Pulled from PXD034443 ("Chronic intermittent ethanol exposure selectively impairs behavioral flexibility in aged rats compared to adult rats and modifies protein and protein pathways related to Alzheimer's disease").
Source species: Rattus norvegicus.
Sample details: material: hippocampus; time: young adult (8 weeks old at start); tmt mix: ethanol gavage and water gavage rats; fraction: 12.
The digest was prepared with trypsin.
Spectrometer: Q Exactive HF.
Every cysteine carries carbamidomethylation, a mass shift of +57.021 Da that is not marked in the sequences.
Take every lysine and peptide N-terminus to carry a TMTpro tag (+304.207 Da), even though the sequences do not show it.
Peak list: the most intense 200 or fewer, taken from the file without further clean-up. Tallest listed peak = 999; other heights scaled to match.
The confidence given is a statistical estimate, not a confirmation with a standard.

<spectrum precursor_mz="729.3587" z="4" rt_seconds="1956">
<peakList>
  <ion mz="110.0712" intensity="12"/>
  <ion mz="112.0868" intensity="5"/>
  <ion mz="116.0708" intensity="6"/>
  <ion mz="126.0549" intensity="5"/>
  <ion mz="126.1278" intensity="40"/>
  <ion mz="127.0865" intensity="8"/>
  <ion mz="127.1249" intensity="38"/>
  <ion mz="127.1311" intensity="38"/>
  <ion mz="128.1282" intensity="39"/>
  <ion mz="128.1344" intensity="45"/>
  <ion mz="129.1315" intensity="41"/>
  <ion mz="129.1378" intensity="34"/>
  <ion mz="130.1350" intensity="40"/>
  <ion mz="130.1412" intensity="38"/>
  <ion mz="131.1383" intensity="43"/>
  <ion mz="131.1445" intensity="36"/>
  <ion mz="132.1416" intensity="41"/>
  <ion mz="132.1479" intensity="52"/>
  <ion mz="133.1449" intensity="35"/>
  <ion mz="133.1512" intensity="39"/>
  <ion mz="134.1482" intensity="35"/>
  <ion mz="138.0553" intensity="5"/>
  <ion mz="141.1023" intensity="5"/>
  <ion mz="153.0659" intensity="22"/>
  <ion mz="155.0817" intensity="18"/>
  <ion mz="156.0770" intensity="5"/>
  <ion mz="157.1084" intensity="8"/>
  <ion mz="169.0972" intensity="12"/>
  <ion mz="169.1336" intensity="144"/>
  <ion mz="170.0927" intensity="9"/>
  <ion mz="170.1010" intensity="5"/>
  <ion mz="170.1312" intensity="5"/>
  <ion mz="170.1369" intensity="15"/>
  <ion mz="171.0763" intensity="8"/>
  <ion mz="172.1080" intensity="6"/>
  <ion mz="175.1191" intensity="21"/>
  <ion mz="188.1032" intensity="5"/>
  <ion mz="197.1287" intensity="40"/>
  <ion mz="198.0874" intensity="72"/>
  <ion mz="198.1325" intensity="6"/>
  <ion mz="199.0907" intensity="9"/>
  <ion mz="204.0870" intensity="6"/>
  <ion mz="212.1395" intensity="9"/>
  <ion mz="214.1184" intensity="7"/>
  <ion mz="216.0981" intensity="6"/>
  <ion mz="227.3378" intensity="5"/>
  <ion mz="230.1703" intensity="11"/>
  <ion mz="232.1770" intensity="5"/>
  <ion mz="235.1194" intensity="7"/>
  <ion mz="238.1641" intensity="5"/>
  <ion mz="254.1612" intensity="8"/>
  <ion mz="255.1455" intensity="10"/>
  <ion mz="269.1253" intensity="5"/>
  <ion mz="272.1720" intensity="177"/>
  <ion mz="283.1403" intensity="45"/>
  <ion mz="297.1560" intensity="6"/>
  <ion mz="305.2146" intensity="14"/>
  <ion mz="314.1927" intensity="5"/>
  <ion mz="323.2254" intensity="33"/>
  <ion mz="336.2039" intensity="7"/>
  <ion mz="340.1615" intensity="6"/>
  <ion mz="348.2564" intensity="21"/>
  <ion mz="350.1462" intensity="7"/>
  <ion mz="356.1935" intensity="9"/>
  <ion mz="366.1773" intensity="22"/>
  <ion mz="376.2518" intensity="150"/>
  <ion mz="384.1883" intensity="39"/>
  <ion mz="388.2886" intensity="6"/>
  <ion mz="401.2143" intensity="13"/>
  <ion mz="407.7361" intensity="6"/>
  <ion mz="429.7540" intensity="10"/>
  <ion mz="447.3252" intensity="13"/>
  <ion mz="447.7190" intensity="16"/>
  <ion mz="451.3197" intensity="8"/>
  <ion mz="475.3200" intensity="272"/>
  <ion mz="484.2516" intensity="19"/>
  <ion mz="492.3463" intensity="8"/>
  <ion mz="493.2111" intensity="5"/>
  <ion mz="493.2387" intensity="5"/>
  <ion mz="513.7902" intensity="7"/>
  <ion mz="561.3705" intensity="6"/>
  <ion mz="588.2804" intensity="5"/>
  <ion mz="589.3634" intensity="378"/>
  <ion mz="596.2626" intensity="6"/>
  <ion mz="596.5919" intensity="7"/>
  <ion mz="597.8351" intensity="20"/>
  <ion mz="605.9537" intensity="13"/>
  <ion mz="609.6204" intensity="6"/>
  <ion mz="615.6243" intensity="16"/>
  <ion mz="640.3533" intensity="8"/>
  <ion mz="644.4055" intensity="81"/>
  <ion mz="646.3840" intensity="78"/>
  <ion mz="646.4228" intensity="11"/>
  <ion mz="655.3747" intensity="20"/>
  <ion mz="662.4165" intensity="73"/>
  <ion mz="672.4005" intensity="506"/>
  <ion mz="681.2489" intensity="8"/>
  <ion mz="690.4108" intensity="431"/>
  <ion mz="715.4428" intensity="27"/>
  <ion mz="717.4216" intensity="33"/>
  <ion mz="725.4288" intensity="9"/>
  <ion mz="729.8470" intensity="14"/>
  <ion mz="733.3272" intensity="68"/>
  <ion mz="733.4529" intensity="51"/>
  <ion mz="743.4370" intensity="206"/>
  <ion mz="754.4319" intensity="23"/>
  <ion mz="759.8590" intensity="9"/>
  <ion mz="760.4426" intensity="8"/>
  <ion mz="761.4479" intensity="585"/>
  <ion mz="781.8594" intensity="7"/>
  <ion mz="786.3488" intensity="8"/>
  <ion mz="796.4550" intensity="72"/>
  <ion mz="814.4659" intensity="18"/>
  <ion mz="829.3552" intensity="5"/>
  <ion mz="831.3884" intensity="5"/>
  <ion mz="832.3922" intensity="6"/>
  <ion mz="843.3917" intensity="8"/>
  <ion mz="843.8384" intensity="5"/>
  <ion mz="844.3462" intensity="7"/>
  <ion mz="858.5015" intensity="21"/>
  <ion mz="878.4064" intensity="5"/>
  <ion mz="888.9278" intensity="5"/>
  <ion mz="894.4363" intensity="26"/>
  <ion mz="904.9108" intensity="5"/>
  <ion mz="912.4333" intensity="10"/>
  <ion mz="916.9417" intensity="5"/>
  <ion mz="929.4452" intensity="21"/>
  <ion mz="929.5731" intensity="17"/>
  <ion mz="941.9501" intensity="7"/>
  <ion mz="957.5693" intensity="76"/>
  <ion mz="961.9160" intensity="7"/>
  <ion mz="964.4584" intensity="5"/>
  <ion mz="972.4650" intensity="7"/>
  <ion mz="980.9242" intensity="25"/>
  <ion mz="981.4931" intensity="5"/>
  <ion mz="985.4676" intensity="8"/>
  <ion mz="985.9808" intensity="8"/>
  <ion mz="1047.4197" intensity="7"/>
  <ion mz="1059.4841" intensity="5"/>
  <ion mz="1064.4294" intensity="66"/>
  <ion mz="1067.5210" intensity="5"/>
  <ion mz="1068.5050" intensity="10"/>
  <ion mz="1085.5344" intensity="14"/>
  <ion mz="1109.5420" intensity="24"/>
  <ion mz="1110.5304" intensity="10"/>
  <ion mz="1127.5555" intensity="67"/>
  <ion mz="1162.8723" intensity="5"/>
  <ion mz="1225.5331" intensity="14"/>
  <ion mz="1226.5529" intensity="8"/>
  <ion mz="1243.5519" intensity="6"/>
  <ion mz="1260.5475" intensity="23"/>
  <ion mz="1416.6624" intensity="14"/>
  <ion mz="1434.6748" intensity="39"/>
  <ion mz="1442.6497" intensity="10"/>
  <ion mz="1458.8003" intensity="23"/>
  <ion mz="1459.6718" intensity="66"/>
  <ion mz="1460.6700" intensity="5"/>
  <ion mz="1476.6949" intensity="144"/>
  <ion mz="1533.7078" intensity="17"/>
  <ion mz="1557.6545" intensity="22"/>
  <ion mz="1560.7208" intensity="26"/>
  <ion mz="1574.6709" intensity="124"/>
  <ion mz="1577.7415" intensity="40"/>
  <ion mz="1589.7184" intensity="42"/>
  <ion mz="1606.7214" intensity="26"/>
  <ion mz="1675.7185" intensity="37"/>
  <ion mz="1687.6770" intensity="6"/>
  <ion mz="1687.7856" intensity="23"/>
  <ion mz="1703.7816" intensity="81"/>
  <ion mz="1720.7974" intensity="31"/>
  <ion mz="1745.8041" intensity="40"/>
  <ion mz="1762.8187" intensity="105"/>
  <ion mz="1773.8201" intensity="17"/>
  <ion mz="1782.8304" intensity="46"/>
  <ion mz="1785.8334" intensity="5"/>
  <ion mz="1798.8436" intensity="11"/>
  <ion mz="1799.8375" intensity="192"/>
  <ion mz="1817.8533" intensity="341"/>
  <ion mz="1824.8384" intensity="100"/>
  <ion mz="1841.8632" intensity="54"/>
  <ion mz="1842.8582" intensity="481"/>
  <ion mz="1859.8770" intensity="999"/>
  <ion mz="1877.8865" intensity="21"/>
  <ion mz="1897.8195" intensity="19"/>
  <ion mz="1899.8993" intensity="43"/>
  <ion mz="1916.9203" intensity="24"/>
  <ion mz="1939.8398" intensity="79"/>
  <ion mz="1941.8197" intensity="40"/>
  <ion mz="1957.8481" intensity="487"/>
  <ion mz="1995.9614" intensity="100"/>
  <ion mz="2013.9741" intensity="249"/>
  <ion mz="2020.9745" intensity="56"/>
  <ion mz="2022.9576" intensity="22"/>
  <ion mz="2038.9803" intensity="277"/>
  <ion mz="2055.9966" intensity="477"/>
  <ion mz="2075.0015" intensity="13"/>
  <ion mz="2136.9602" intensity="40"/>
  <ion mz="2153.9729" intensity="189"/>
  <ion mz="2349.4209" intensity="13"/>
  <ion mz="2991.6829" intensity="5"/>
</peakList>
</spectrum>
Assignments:
- y16-98, 1859.88
- b5, 761.45
- b4-18, 672.40
- y16, 1957.85
- y18-98, 2056.00
- b4, 690.41
- b3, 589.36
- b2, 475.32
- b5-18, 743.44
- y18, 2153.97
- y2, 272.17
- b1, 376.25
- internal-PV-28, 169.13
- y12-98, 1476.69
- y12, 1574.67
- y15-98, 1762.82
- y16-18, 1939.84
- b7, 957.57
- a4, 662.42
- y6-98, 796.46
- internal-NT-18, 198.09
- y9-98, 1127.56
- b17, 2020.97
- reporter ion, 132.15
- a5, 733.45
- internal-PGQ, 283.14
- reporter ion, 128.13
- reporter ion, 131.14
- reporter ion, 132.14
- reporter ion, 129.13
- reporter ion, 130.14
- internal-PV, 197.13
- y13-98, 1577.74
- y18-17, 2136.96
- reporter ion, 126.13
- reporter ion, 133.15
- reporter ion, 128.13
- y3-17, 384.19
- reporter ion, 127.12
- reporter ion, 127.13
- reporter ion, 130.14
- y13, 1675.72
- reporter ion, 131.14
- reporter ion, 133.14
- reporter ion, 134.15
- reporter ion, 129.14
- y6, 894.44
- y12-17, 1557.65
- b6, 858.50
- a1, 348.26
- y1, 175.12
- y4-98, 484.25
- internal-PG, 155.08
- a7, 929.57
- y6^2+, 447.72
- intact tag, 305.21
- y9, 1225.53
- y3, 401.21
- a2, 447.33
- internal-AP, 169.10
- imm. H, 110.07
- y2-17, 255.15
- internal-NT-18 isotope, 199.09
- y2-18, 254.16
- internal-PG-28, 127.09
- y1-18, 157.11
- internal-PHDESD, 681.25
- y5-98, 640.35
- internal-VN, 214.12
- internal-PH, 235.12
- internal-PHD, 350.15
- a3, 561.37
- internal-PV isotope, 198.13
- internal-NT, 216.10
- imm. R-17, 112.09
- internal-NT-28, 188.10
- y11^3+, 493.21
- y13-18^2+, 829.36
- internal-AP-28, 141.10
Top hit: AVNTAPVPGQTPHDESDRRT(+79.97)EPR
Est. probability: 0.85
Other contenders: AVNTAPVPGQTPHDES(+79.97)DRRTEPR (0.05)
Theoretical neutral mass: 2913.4055 Da
Share of listed intensity explained: 66%
Protein match: Synaptotagmin-7 (Syt7, Q62747)